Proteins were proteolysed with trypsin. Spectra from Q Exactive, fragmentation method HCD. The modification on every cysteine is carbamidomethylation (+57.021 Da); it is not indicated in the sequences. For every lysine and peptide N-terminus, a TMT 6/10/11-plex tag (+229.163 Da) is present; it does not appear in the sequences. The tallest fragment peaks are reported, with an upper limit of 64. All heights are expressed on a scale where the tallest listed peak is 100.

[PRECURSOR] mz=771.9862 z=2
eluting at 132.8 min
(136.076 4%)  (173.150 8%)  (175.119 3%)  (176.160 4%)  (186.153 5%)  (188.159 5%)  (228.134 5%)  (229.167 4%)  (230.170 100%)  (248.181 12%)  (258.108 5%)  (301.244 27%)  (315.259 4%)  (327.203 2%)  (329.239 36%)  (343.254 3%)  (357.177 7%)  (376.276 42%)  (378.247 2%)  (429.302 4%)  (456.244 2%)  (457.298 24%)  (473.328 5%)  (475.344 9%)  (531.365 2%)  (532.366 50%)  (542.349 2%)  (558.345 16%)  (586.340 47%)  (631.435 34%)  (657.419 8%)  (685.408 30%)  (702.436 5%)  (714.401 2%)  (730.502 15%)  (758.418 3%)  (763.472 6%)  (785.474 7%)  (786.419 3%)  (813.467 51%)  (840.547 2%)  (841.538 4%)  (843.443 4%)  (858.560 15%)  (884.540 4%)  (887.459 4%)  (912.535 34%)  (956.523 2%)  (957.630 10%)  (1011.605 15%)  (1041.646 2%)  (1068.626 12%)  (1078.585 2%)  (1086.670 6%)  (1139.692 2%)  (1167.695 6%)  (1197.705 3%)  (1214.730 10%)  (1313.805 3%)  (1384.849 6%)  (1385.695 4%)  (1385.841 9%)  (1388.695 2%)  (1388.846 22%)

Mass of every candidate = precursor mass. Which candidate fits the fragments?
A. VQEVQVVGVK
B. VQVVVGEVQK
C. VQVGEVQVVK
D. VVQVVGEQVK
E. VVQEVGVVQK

Answer: A

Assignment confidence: almost certain, 99%
Explained peaks: 230.170 (cleaved tag), 813.467 (b5), 532.366 (y3), 586.340 (b3), 376.276 (y1), 329.239 (b1), 631.435 (y4), 912.535 (b6), 685.408 (b4), 301.244 (a1), 457.298 (b2), 558.345 (a3), 1011.605 (b7), 730.502 (y5), 858.560 (y6), 1068.626 (b8), 1214.730 (y9), 957.630 (y7), 475.344 (y2), 785.474 (a5), 357.177 (internal QEV), 1167.695 (b9), 763.472 (p-NH3²⁺), 1086.670 (y8), 228.134 (internal VQ), 258.108 (internal QE), 841.538 (y6-NH3), 884.540 (a6), 429.302 (a2), 1197.705 (y9-NH3), 456.244 (internal EVQV), 327.203 (internal VQV), 1139.692 (a9)